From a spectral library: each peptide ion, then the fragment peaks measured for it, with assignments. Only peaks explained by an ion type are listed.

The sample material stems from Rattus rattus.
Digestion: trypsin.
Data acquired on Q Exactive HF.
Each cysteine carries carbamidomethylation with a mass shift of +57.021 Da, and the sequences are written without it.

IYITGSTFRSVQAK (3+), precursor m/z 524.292
(120.08 5) [F immonium]
(129.10 22) [y1-H2O]
(130.09 12) [y1-NH3]
(136.08 100) [Y immonium]
(147.11 12) [y1]
(159.08 4) [int TG]
(187.14 11) [int IT-CO]
(200.14 3) [y2-H2O]
(215.14 6) [int IT]
(218.15 10) [y2]
(249.16 55) [a2]
(277.15 16) [b2]
(328.20 4) [y3-H2O]
(329.18 3) [y3-NH3]
(540.79 4) [y10^2]
(591.32 12) [y11^2]
(647.86 9) [y12^2]
(835.47 3) [y7]
(936.52 4) [y8]
(1023.55 4) [y9]
(1080.59 11) [y10]
(1181.63 17) [y11]
Confidence: confident

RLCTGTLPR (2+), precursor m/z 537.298
(86.10 56) [L/I immonium]
(112.09 42) [R-NH3 immonium]
(157.11 21) [y1-H2O]
(158.09 22) [y1-NH3]
(175.12 54) [y1]
(253.17 11) [b2-NH3]
(255.15 99) [y2-NH3]
(272.17 24) [y2]
(528.29 9) [parent-H2O^2]
(528.78 100) [parent-NH3^2]
(543.33 9) [y5]
(588.29 11) [b5]
(661.34 11) [a6]
(671.33 12) [b6-H2O]
(672.32 15) [b6-NH3]
(689.34 32) [b6]
(774.43 54) [a7]
(785.40 12) [b7-NH3]
(802.42 33) [b7]
(804.40 30) [y7]
(899.48 8) [b8]
(900.47 6) [y8-NH3]
(917.49 29) [y8]
Confidence: confident

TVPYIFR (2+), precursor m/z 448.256
(70.07 100) [P immonium]
(72.08 12) [V immonium]
(86.10 99) [L/I immonium]
(120.08 13) [F immonium]
(136.08 24) [Y immonium]
(158.09 6) [y1-NH3]
(173.13 19) [a2]
(175.12 19) [y1]
(201.12 8) [b2]
(233.13 21) [int PY-CO]
(261.12 14) [int PY]
(305.16 8) [y2-NH3]
(322.19 9) [y2]
(348.20 9) [y5^2]
(435.27 26) [y3]
(598.33 33) [y4]
(695.39 21) [y5]
Confidence: confident